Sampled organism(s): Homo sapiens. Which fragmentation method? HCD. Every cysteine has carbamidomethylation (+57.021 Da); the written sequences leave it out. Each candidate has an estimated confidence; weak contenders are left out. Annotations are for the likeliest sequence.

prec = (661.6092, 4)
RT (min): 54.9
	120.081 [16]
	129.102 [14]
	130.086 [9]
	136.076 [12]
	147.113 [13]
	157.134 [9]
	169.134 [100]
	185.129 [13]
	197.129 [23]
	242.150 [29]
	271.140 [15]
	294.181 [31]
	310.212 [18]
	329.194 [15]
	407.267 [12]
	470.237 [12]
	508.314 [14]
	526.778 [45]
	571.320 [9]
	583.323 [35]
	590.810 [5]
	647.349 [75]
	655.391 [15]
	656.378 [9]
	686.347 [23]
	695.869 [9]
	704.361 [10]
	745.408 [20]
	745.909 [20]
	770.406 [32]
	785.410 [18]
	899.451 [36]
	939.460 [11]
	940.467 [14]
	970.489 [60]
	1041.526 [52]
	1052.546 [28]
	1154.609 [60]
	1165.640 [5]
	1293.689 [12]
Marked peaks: 120.081 = F immonium, 129.102 = y1-H2O, 130.086 = y1-NH3, 147.113 = y1, 157.134 = a2, 169.134 = int(PV-CO), 185.129 = b2, 197.129 = int(PV), 242.150 = int(LQ), 294.181 = y2, 310.212 = int(PVL), 407.267 = y3, 508.314 = y4, 770.406 = y6, 899.451 = y7, 970.489 = y8, 1041.526 = y9, 1154.609 = y10
Best match: LAKTHTSQ(+0.98)AILQPVLAAEDFTIFK, 65% or LAKTHTSQAILQ(+0.98)PVLAAEDFTIFK, 15% or LAKTHTSQAILQPVLAAEDFTIFK selected as M+1, 10%
From protein: Cilia- and flagella-associated protein 36 (CFAP36, Q96G28) | Species: Homo sapiens